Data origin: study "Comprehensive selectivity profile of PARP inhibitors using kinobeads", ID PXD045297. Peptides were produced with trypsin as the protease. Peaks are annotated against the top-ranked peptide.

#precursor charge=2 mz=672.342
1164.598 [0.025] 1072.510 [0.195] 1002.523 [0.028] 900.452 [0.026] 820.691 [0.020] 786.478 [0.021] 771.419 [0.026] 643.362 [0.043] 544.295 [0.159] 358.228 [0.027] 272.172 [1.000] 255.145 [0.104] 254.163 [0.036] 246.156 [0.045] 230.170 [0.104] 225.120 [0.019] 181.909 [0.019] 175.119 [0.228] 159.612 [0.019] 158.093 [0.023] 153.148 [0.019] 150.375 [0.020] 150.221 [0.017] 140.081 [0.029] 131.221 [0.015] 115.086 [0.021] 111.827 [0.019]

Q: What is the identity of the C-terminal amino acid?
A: It is arginine (R).

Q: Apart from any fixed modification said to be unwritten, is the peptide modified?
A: Yes, as follows: a TMT 6/10/11-plex tag on the N-terminus.

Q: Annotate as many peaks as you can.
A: 272.17 (y2) | 175.12 (y1) | 1072.51 (b9) | 544.30 (b4) | 255.15 (y2-NH3) | 230.17 (cleaved tag) | 643.36 (b5) | 254.16 (y2-H2O) | 358.23 (b2) | 771.42 (b6) | 158.09 (y1-NH3)

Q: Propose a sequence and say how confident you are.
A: (+229.16)-GAGEVQEGDPR
Probability: 99%

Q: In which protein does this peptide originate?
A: Membrane-associated tyrosine- and threonine-specific cdc2-inhibitory kinase (PKMYT1, Q99640), residues 262 to 272.

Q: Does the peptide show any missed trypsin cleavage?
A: No missed sites.

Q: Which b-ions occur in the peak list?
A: b2, b4, b5, b6 and b9.